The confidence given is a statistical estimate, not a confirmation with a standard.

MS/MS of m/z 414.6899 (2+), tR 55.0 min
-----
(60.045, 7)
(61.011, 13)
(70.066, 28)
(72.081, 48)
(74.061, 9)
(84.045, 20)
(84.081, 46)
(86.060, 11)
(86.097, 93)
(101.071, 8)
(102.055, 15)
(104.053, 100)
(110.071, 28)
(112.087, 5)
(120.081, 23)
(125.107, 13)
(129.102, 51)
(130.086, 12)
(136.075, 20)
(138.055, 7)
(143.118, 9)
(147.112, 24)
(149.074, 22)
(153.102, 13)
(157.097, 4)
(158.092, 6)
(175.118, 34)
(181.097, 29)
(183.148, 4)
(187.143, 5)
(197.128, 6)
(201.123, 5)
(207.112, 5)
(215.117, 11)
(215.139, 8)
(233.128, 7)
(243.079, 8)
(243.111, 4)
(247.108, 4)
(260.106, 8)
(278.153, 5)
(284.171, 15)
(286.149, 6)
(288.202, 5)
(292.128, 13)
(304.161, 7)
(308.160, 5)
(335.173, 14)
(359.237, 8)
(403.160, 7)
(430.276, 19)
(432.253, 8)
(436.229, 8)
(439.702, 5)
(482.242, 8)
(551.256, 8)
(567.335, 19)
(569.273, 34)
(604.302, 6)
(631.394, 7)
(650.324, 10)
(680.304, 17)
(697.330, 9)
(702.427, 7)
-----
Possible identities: {"MQSFGMK": 0.99}
Theoretical neutral mass: 827.3670 Da | Precursor error: -2.1 ppm | Residues whose order the peaks leave open: none
Assignments:
-----
(60.045, 7) = immonium S
(61.011, 13) = ?
(70.066, 28) = ?
(72.081, 48) = ?
(74.061, 9) = ?
(84.045, 20) = immonium Q-NH3
(84.081, 46) = immonium K-NH3
(86.060, 11) = ?
(86.097, 93) = ?
(101.071, 8) = immonium Q
(102.055, 15) = ?
(104.053, 100) = immonium M
(110.071, 28) = ?
(112.087, 5) = ?
(120.081, 23) = immonium F
(125.107, 13) = ?
(129.102, 51) = y1-H2O
(130.086, 12) = y1-NH3
(136.075, 20) = ?
(138.055, 7) = ?
(143.118, 9) = ?
(147.112, 24) = y1
(149.074, 22) = ?
(153.102, 13) = ?
(157.097, 4) = ?
(158.092, 6) = ?
(175.118, 34) = ?
(181.097, 29) = ?
(183.148, 4) = ?
(187.143, 5) = ?
(197.128, 6) = ?
(201.123, 5) = ?
(207.112, 5) = ?
(215.117, 11) = ?
(215.139, 8) = ?
(233.128, 7) = ?
(243.079, 8) = b2-NH3
(243.111, 4) = ?
(247.108, 4) = ?
(260.106, 8) = b2
(278.153, 5) = y2
(284.171, 15) = ?
(286.149, 6) = ?
(288.202, 5) = ?
(292.128, 13) = internal SFG
(304.161, 7) = ?
(308.160, 5) = ?
(335.173, 14) = y3
(359.237, 8) = ?
(403.160, 7) = ?
(430.276, 19) = ?
(432.253, 8) = ?
(436.229, 8) = ?
(439.702, 5) = ?
(482.242, 8) = y4
(551.256, 8) = ?
(567.335, 19) = ?
(569.273, 34) = y5
(604.302, 6) = ?
(631.394, 7) = ?
(650.324, 10) = ?
(680.304, 17) = y6-NH3
(697.330, 9) = y6
(702.427, 7) = ?
-----

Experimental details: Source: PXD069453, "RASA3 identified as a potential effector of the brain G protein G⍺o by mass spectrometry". Biological source: Mus musculus. Sample conditions: material: whole brain lysate immunoprecipitate; treatment: anti-Gαo IP, GTPγS; dose: 100 µM nucleotide; extract: gel plug in-gel tryptic digest. Cleaved with trypsin. MS instrument: Q Exactive Plus.